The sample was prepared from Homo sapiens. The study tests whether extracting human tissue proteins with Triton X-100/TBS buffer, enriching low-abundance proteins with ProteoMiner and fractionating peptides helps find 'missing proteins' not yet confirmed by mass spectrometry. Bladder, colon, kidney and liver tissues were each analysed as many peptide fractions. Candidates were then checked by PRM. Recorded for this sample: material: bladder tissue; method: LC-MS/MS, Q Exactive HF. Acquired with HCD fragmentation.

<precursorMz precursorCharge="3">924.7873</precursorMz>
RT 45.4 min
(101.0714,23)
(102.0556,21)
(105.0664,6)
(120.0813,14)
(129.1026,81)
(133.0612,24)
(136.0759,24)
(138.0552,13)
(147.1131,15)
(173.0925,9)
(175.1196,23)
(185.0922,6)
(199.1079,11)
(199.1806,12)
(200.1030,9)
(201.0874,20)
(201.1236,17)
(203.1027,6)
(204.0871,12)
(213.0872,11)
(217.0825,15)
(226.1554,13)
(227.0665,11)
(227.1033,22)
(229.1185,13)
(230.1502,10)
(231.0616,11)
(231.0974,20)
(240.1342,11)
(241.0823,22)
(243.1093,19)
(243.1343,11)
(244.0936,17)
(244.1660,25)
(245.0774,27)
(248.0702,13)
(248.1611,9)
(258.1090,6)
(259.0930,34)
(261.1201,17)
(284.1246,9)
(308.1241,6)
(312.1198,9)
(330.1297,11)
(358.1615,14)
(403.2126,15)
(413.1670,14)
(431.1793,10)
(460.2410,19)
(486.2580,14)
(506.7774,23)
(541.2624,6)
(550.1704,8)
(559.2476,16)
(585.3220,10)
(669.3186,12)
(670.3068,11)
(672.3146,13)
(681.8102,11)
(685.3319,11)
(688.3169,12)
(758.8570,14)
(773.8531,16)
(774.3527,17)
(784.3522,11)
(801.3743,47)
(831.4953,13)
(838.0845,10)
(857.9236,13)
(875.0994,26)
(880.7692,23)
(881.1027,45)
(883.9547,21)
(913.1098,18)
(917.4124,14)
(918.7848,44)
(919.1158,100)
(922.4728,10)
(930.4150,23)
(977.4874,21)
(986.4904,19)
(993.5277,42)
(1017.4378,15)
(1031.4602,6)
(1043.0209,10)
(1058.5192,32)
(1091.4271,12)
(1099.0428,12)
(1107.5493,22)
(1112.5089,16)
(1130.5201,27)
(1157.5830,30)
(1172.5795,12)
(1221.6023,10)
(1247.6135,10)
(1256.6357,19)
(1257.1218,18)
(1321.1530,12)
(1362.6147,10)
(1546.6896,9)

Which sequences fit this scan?
  EEATKEEEAIKEEVVKEPKDEAQN, 0.99

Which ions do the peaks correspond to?
133.06 (y1); 261.12 (y2); 801.37 (y7); 930.42 (y8); 1058.52 (y9); 1157.58 (y10); 1043.02 (y18²⁺); 1107.55 (y19²⁺); 259.09 (b2); 330.13 (b3); 431.18 (b4); 688.32 (b6); 1017.44 (b9); 1130.52 (b10); 758.86 (b13²⁺); 857.92 (b15²⁺); 986.49 (b17²⁺); 243.11 (y2-H2O); 244.09 (y2-NH3); 784.35 (y7-NH3); 241.08 (b2-H2O); 312.12 (b3-H2O); 413.17 (b4-H2O); 541.26 (b5-H2O); 670.31 (b6-H2O); 1112.51 (b10-H2O); 685.33 (b12-H2O²⁺); 977.49 (b17-H2O²⁺); 1247.61 (b22-H2O²⁺); 102.06 (a1); 231.10 (a2); 918.78 (precursor-H2O³⁺); 919.12 (precursor-NH3³⁺); 173.09 (AT internal); 199.11 (EP-CO internal); 200.10 (AQ internal); 201.09 (EA internal); 201.12 (EV-CO internal); 217.08 (DE-CO internal); 226.16 (PK internal); 227.07 (DE-H2O internal); 227.10 (EP internal); 229.12 (EV internal); 230.15 (TK internal); 245.08 (DE internal); 358.16 (EEV internal); 486.26 (KEEV internal); 669.32 (PKDEAQ internal); 101.07 (imm. Q)

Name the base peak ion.
The peak at m/z 919.1158 belongs to precursor-NH3³⁺, i.e. the whole peptide after loss of ammonia.